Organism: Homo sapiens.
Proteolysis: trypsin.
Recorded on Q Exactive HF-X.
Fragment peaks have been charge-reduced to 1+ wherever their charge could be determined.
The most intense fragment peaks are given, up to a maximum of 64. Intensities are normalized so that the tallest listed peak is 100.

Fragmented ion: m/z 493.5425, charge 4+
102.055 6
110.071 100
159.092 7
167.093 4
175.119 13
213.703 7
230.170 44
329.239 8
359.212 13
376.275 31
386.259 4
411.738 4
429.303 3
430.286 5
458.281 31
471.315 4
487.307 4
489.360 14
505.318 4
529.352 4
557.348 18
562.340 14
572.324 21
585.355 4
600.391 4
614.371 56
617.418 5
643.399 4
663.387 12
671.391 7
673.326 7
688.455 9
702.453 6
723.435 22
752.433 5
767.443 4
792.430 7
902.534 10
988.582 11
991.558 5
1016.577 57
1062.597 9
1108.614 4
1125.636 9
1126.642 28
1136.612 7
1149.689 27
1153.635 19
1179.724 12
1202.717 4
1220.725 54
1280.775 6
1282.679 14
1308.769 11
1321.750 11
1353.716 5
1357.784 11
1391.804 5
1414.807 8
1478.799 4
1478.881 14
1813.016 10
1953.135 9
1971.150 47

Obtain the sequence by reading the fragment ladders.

The precursor ion (m/z 493.5425, charge 4+) has a neutral mass of 1970.141 Da.

y ions, from the C-terminus, starting at water plus a proton (19.018):
y1 376.275: +357.257 = K(+229.16)
y2 505.318: +129.043 = E
y3 562.340: +57.022 = G
y4 663.387: +101.047 = T
y5 792.430: +129.043 = E
y6 1149.689: +357.259 = K(+229.16)
y7 1220.725: +71.036 = A
y8 1357.784: +137.059 = H
y9 1414.807: +57.023 = G
What is left from the last y ion to MH+: 556.34 = an open gap

b series, read from the N-terminus, starting from a proton (1.007):
b1 359.212: +358.205 = E with the terminal +229.16
b2 458.281: +99.069 = V
b3 557.348: +99.067 = V
b4 614.371: +57.023 = G
b? 1179.724: +565.353 = an open gap
b? 1308.769: +129.045 = E

(tmt)-EVVGHAK(tmt)ETGEK(tmt), calculated mass 1970.141 Da, is the peptide that was matched.

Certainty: confident, 99%
Peak labels: 110.07 is Imm-H | 614.37 is b4 | 1220.73 is y7 | 1971.15 is p | 230.17 is whole tag | 458.28 is b2 | 376.28 is y1 | 1149.69 is y6 | 557.35 is b3 | 562.34 is y3 | 359.21 is b1 | 663.39 is y4 | 1179.72 is b7 | 1308.77 is b8 | 1357.78 is y8 | 1414.81 is y9 | 792.43 is y5 | 102.06 is Imm-E | 1280.78 is a8 | 1391.80 is b9-H2O | 430.29 is a2 | 1202.72 is y7-H2O | 529.35 is a3 | 411.74 is b6²⁺ | 487.31 is y2-H2O | 505.32 is y2 | 429.30 is int. AK(tmt)